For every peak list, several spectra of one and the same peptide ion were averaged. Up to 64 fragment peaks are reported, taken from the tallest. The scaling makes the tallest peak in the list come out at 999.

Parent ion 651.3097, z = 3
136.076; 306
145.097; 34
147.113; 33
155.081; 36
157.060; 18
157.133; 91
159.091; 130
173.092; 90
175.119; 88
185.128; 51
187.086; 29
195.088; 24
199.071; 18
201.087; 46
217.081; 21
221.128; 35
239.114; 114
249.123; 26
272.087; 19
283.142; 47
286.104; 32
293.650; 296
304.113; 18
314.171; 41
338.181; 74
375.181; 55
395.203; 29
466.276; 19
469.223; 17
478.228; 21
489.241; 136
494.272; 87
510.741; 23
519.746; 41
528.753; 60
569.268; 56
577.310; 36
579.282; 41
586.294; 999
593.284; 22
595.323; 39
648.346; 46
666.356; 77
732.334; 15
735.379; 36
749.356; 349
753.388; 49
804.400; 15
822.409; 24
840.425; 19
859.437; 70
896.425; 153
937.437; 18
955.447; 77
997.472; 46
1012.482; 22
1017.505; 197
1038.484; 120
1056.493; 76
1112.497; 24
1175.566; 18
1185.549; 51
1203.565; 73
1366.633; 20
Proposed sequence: THVGVTASSDTFYPGQER - confident, 99%
PTMs: none
Theoretical neutral mass: 1950.9072 Da
Bond coverage: 14 of 17
Source protein: Uridine phosphorylase (udp, P12758)
Protein positions: 151-168
Fragment matches: 136.076 is imm(Y), 145.097 is int TA-CO, 155.081 is int PG, 173.092 is int TA, 175.119 is y1, 199.071 is int DT-H2O, 217.081 is int DT, 221.128 is int TF-CO, 239.114 is b2, 249.123 is int TF, 283.142 is int PGQ, 286.104 is int SDT-H2O, 293.650 is y5^2, 304.113 is int SDT, 338.181 is b3, 375.181 is y6^2, 395.203 is b4, 466.276 is a5, 469.223 is b10-H2O^2, 478.228 is b10^2, 489.241 is y4, 494.272 is b5, 519.746 is b11-H2O^2, 528.753 is b11^2, 569.268 is y5-NH3, 577.310 is b6-H2O, 586.294 is y5, 593.284 is b12-H2O^2, 595.323 is b6, 648.346 is b7-H2O, 666.356 is b7, 735.379 is b8-H2O, 749.356 is y6, 753.388 is b8, 822.409 is b9-H2O, 840.425 is b9, 896.425 is y7, 937.437 is b10-H2O, 955.447 is b10, 997.472 is y8, 1038.484 is b11-H2O, 1056.493 is b11, 1112.497 is y9, 1175.566 is a12, 1185.549 is b12-H2O, 1203.565 is b12, 1366.633 is b13

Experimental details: Organism of origin: Escherichia coli. Fragmentation was done with HCD.